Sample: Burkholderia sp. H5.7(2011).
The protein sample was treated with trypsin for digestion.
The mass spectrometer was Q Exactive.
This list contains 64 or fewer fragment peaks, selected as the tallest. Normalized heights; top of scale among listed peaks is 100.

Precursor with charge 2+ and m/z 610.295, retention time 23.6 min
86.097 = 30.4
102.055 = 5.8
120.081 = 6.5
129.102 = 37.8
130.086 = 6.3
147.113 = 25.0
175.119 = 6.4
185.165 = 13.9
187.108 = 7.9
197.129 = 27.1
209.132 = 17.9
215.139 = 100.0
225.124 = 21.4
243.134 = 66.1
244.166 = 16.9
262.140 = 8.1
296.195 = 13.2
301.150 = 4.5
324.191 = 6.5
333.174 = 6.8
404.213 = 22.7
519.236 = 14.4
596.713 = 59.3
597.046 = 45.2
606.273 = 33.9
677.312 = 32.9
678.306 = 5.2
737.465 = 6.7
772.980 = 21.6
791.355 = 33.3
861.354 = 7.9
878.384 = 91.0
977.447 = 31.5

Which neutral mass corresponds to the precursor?
1218.575 Da; that is (m/z − 1.00728) times 2.

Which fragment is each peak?
a2 (215.139) | y9 (878.384) | b2 (243.134) | y1-H2O (129.102) | y6 (606.273) | y8 (791.355) | y7 (677.312) | y10 (977.447) | imm L/I (86.097) | y1 (147.113) | y4 (404.213) | b2-H2O (225.124) | y5 (519.236) | y2 (262.140) | y9-NH3 (861.354) | int VS (187.108) | y3 (333.174) | b3-H2O (324.191) | y1-NH3 (130.086) | a1 (102.055) | int VSN (301.150)

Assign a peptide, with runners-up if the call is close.
ELVSNASDAADK
Est. probability: 0.99

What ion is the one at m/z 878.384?
m/z 878.384 is labelled y9, which refers to the last 9 residues (SNASDAADK), charge 1+.

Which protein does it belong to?
Chaperone protein HtpG (htpG, A0AAX2RU51, Burkholderia cepacia), residues 33 to 44 (not unique: other genes encoding it, 1).

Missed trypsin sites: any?
No missed cleavages.